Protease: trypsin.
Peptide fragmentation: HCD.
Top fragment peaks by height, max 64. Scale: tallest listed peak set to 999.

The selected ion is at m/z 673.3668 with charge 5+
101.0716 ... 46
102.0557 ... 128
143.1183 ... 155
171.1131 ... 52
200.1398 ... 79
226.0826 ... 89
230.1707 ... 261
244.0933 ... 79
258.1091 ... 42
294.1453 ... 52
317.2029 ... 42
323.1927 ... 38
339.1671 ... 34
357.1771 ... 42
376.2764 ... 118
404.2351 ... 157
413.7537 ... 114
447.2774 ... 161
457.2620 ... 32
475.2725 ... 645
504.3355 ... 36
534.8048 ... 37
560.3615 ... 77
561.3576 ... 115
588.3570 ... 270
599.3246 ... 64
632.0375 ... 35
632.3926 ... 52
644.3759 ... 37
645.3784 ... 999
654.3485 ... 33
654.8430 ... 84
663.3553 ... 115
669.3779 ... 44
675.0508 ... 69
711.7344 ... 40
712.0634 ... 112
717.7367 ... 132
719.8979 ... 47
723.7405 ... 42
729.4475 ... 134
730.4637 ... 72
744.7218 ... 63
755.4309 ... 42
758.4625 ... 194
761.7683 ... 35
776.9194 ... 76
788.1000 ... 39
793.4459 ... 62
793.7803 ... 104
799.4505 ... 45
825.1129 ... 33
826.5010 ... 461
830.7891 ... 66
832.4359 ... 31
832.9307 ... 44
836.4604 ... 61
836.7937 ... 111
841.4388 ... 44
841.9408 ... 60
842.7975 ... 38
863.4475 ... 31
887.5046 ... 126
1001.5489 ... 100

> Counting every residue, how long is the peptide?
Number of residues: 24.

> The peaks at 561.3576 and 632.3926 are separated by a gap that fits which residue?
The distance between the peaks is 71.0350, which fits the residue mass of alanine (A), 71.0371.

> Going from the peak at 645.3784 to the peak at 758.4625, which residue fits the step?
The residue matching the gap of 113.0841 is leucine or isoleucine (L/I), residue mass 113.0841.

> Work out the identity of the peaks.
376.2764 (y1 +K(+229.16)); 504.3355 (y2 +Q); 561.3576 (y3 +G); 632.3926 (y4 +A); 729.4475 (y5 +P); 826.5010 (y6 +P); 413.7537 (y6 2+); 317.2029 (b1 +(+229.16)-S); 404.2351 (b2 +S); 475.2725 (b3 +A); 588.3570 (b4 +I); 645.3784 (b5 +G); 758.4625 (b6 +I); 887.5046 (b7 +E); 1001.5489 (b8 +N); 457.2620 (b3-H2O); 447.2774 (a3); 560.3615 (a4); 730.4637 (a6); 143.1183 (internal IG-CO); 171.1131 (internal IG); 226.0826 (internal EN-H2O); 244.0933 (internal EN); 258.1091 (internal QE); 339.1671 (internal IEN-H2O); 357.1771 (internal IEN); 101.0716 (imm Q); 102.0557 (imm E); 230.1707 (whole tag)

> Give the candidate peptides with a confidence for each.
(+229.16)-SSAIGIENIQEVQEK(+229.16)RES(+79.97)PPAGQK(+229.16) - 0.99